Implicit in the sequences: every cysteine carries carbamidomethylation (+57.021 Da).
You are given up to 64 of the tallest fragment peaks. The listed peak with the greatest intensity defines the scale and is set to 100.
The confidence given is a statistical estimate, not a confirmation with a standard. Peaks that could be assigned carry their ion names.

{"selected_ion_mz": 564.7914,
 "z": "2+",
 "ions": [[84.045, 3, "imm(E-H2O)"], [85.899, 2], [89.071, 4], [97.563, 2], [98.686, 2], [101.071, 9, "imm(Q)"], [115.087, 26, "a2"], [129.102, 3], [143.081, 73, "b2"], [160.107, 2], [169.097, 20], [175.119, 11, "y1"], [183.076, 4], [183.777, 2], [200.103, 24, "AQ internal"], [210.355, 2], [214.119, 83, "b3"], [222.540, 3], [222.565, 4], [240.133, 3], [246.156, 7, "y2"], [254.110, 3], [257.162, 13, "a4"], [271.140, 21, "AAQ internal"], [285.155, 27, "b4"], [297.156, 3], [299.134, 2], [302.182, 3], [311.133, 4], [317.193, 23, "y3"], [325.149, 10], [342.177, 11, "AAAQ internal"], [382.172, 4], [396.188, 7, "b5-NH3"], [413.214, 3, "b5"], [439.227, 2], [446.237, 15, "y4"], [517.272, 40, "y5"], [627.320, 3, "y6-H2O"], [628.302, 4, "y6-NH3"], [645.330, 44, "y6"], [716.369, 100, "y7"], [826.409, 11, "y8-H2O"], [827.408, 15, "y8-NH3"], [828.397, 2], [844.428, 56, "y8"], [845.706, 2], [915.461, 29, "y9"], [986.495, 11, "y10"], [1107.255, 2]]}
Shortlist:
1. AAAAQAQAEAAR - almost certain, 99%
PTMs: none
Molecular formula: C45H77N17O17
Calculated monoisotopic mass: 1127.5683 Da
Precursor mass error: -0.1 ppm
Explained intensity: 88%
Cleavages seen: 10 of 11
Protein's organism: Verticillium dahliae
Neutral mass: 1127.568 Da
Order not fixed by the main ion series: none

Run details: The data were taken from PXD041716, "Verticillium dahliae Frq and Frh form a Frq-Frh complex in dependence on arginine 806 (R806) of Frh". The sample was sourced from Verticillium dahliae JR2. Recorded for this sample: strain: JR2; material: mycelium; medium: simulated xylem medium; time: 2 days; extract: GFP pull-down eluate. enzyme=trypsin. Note that the instrument was Q Exactive HF. Peaks come from MaxQuant's processed lists, in which most multiply charged fragments are given as 1+.